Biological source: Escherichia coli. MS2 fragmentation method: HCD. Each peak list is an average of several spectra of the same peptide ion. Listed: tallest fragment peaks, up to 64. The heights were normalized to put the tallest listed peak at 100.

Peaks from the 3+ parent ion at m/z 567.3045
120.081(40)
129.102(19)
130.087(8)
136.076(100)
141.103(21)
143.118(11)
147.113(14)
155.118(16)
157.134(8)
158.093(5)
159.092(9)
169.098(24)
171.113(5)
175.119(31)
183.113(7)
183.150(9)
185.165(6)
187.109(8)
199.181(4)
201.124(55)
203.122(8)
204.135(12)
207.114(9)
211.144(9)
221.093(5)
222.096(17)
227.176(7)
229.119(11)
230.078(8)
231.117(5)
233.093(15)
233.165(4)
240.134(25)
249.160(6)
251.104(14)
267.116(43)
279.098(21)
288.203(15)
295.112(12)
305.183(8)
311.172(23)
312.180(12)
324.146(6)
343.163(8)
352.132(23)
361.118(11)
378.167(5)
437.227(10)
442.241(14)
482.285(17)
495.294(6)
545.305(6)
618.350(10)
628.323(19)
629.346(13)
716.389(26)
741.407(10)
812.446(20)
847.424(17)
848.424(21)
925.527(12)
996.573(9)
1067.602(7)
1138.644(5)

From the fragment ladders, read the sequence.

Precursor m/z 567.3045 at 3+ works out to 1698.892 Da neutral mass.

y fragments, read from the C-terminus, starting with one water and one proton (19.018):
y1 147.113: +128.095 = K
y3 305.183: +158.070 = perhaps A + S, or G + T (order unknown)
y4 442.241: +137.058 = H
y5 628.323: +186.082 = W
y6 741.407: +113.084 = L/I
y7 812.446: +71.039 = A
y8 925.527: +113.081 = L/I
y9 996.573: +71.046 = A
y10 1067.602: +71.029 = A
y11 1138.644: +71.042 = A
From the final y ion to the full peptide (MH+): 561.25 = a gap of unknown composition

b series, N-terminal end first, starting from the mass of a proton (1.007):
b2 295.112: +294.105 = perhaps F + M(+15.99), or M + Y (order unknown)
b3 352.132: +57.020 = G

The complement of y 1138.644 lies 210.13 from b 352.132: perhaps L/I + P (order unknown)

Sequence with mass gaps: [294.105 Da]G[210.13 Da]AAALALWH[158.070 Da]K. Leu and Ile weigh the same, so both are written L.

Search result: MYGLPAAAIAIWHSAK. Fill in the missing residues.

294.105 Da is MY, whose residues add up to 294.104.
210.13 Da is LP, whose residues add up to 210.137.
158.070 Da is SA, whose residues add up to 158.069.
Its calculated mass is 1698.892 Da, and the precursor gives 1698.892.

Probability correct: 99%
Ions assigned:
* 136.08 = immonium Y
* 201.12 = y2-NH3+
* 267.12 = a2+
* 240.13 = int(PAA)
* 311.17 = int(PAAA)
* 352.13 = b3+
* 812.45 = y7+
* 628.32 = y5+
* 129.10 = y1-H2O+
* 147.11 = y1+
* 442.24 = y4+
* 925.53 = y8+
* 295.11 = b2+
* 437.23 = int(IWH)
* 741.41 = y6+
* 618.35 = y12++
* 996.57 = y9+
* 159.09 = immonium W
* 305.18 = y3+
* 130.09 = y1-NH3+
* 1067.60 = y10+
* 495.29 = int(PAAAIA)
* 1138.64 = y11+